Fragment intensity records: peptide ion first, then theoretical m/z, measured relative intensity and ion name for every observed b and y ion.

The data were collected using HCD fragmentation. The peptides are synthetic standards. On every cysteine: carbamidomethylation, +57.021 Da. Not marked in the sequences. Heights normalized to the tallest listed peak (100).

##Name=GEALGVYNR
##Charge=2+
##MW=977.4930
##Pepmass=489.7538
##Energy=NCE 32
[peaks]
MZ 608.315, int 100, ion y5
MZ 187.071, int 51, ion b2
MZ 258.108, int 46, ion b3
MZ 721.399, int 23, ion y6
MZ 452.225, int 21, ion y3
MZ 792.436, int 20, ion y7
MZ 551.294, int 11, ion y4
MZ 175.119, int 5, ion y1
MZ 289.162, int 3, ion y2
MZ 361.203, int 2, ion y6(2+)
MZ 371.193, int 1, ion b4
MZ 428.214, int 1, ion b5
MZ 276.150, int 1, ion y4(2+)
MZ 527.282, int 1, ion b6
MZ 304.661, int 1, ion y5(2+)
MZ 396.722, int 1, ion y7(2+)
//

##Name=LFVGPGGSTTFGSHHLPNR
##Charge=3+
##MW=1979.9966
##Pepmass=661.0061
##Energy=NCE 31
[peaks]
MZ 811.395, int 100, ion y16(2+)
MZ 261.160, int 97, ion b2
MZ 782.884, int 81, ion y15(2+)
MZ 386.215, int 70, ion y3
MZ 860.929, int 47, ion y17(2+)
MZ 734.358, int 35, ion y14(2+)
MZ 636.358, int 21, ion y5
MZ 499.299, int 21, ion y4
MZ 917.470, int 18, ion y8
MZ 917.473, int 18, ion b10
MZ 175.119, int 16, ion y1
MZ 677.337, int 13, ion y12(2+)
MZ 705.847, int 13, ion y13(2+)
MZ 633.821, int 11, ion y11(2+)
MZ 1064.538, int 11, ion y9
MZ 1064.541, int 11, ion b11
MZ 773.417, int 10, ion y6
MZ 417.250, int 7, ion b4
MZ 1165.586, int 7, ion y10
MZ 1266.634, int 7, ion y11
MZ 360.228, int 4, ion b3
MZ 860.449, int 4, ion y7
MZ 583.297, int 3, ion y10(2+)
MZ 532.773, int 3, ion y9(2+)
MZ 1208.595, int 3, ion b13
MZ 318.682, int 2, ion y5(2+)
//

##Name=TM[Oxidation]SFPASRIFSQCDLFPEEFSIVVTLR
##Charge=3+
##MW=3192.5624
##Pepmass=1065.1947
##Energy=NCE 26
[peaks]
MZ 1289.710, int 100, ion y11
MZ 645.359, int 35, ion y11(2+)
MZ 822.861, int 23, ion b14(2+)
MZ 1356.197, int 21, ion y23(2+)
MZ 1436.778, int 15, ion y12
MZ 718.893, int 13, ion y12(2+)
MZ 249.090, int 11, ion b2
MZ 879.403, int 10, ion b15(2+)
MZ 934.572, int 9, ion y8
MZ 1473.247, int 9, ion y25(2+)
MZ 1154.566, int 9, ion b10
MZ 787.504, int 8, ion y7
MZ 1904.867, int 8, ion b16
MZ 1063.615, int 8, ion y9
MZ 952.937, int 7, ion b16(2+)
MZ 587.388, int 7, ion y5
MZ 488.319, int 6, ion y4
MZ 1192.657, int 6, ion y10
MZ 483.191, int 6, ion b4
MZ 389.251, int 5, ion y3
MZ 1757.799, int 5, ion b15
MZ 1369.657, int 4, ion b12
MZ 336.122, int 4, ion b3
MZ 1007.498, int 4, ion b9
MZ 1241.598, int 4, ion b11
MZ 700.472, int 4, ion y6
MZ 685.332, int 2, ion b12(2+)
MZ 175.119, int 2, ion y1
MZ 894.414, int 2, ion b8
MZ 1429.731, int 2, ion y24(2+)
MZ 288.203, int 1, ion y2
//